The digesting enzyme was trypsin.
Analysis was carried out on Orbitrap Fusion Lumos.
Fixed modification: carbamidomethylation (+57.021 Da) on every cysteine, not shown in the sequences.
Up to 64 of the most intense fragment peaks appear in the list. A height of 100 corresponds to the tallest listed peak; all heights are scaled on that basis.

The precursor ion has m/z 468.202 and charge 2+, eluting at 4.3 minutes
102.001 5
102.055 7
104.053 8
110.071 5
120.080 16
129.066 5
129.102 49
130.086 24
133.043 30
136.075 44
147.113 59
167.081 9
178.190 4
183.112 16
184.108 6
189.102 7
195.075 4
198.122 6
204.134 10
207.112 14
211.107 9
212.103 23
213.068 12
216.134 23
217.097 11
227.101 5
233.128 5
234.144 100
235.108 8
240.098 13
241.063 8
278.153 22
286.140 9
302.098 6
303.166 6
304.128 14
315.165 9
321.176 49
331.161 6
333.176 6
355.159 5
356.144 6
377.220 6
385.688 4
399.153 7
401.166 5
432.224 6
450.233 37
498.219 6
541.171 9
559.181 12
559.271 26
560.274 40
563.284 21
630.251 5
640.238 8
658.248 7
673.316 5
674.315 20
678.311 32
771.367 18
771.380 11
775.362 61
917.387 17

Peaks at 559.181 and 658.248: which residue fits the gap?
The peaks are 99.067 apart, matching valine (V) with residue mass 99.068.

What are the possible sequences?
CPDGEVMK (prob. 99%)

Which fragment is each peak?
775.362  y7
147.113  y1
129.102  y1-18
678.311  y6
133.043  a1
130.086  y1-17
278.153  y2
563.284  y5
559.181  b5
286.140  GEV internal
541.171  b5-18
640.238  b6-18
104.053  imm. M
399.153  PDGE internal
102.055  imm. E
658.248  b6
302.098  DGE internal
498.219  PDGEV internal
377.220  y3
630.251  a6
401.166  DGEV internal